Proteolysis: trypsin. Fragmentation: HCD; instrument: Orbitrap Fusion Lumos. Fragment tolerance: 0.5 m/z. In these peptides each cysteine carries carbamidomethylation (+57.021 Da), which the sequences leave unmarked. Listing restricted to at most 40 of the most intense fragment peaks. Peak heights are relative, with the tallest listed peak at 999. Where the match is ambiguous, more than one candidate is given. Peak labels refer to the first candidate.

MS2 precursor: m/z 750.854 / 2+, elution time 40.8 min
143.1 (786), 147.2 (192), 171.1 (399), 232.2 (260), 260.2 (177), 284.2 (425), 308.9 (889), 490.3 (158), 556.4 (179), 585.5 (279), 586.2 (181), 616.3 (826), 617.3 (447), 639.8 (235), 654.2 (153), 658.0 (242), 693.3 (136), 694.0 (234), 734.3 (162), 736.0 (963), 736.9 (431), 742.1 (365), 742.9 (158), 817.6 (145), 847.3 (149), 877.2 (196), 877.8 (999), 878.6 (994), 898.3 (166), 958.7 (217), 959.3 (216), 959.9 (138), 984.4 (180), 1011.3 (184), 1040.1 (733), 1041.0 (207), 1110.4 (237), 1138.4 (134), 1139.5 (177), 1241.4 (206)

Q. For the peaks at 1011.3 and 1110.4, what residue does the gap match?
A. That is a gap of 99.1, so it matches valine (V) (residue mass 99.1).

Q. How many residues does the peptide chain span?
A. Residue count: 13.

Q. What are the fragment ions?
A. 742.1 p-H2O²⁺, 658.0 y11²⁺, 1110.4 b10, 1241.4 b11, 147.2 y1, 1011.3 b9, 984.4 y8, 260.2 y2, 734.3 y6, 490.3 y4, 654.2 b6, 847.3 y7, 693.3 y12²⁺

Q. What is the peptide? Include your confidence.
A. {"DASDQHIEDVMLK": "confident"}

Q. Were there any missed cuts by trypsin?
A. None were missed.

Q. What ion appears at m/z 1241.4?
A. Peak m/z 1241.4 -> b11: the first 11 residues (DASDQHIEDVM), charge 1+.

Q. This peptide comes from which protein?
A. Collagen type IX alpha 2 chain (COL9A2, A0A4X1VU67), residues 647 to 659.